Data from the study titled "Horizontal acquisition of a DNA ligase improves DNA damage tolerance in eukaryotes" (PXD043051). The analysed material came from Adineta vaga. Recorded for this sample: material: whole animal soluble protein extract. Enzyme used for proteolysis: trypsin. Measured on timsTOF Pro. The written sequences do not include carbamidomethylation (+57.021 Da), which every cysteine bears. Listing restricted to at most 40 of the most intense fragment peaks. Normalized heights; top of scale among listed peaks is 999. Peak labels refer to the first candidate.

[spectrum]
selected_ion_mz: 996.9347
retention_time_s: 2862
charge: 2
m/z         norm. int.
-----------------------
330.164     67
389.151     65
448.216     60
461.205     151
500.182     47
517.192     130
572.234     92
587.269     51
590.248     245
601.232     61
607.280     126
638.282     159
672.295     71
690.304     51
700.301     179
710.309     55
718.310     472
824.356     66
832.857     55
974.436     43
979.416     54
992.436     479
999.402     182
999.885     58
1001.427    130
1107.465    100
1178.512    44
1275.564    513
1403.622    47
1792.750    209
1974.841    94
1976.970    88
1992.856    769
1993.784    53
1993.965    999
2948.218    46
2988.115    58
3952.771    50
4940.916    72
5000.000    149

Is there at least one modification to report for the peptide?
Nope.

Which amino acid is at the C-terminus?
Arginine, R.

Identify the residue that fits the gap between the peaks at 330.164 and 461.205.
Gap: 131.041 | Match: methionine (M) | Residue mass: 131.040

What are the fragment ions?
448.216 [y4], 710.309 [y6], 824.356 [y7], 992.436 [y9], 1107.465 [y10], 1178.512 [y11], 1275.564 [y12], 638.282 [y12^2+], 1403.622 [y13], 1792.750 [y16], 330.164 [b3], 461.205 [b4], 590.248 [b5], 718.310 [b6], 1001.427 [b9], 974.436 [y9-H2O], 572.234 [b5-H2O], 700.301 [b6-H2O], 1992.856 [precursor], 389.151 [internal-MEQ]

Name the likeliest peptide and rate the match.
1. TVEMEQPADPANFDSDAR [99%]

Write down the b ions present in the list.
b3, b4, b5, b6 and b9.

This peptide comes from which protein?
Acetyl-CoA carboxylase (EDS130_LOCUS11305, A0A813NZW9, Adineta ricciae), residues 2073 to 2090 (other genes whose proteins hold it: 1).

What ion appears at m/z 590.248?
m/z 590.248 corresponds to b5, i.e. the first 5 residues (TVEME), charge 1+.

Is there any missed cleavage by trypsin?
No missed sites.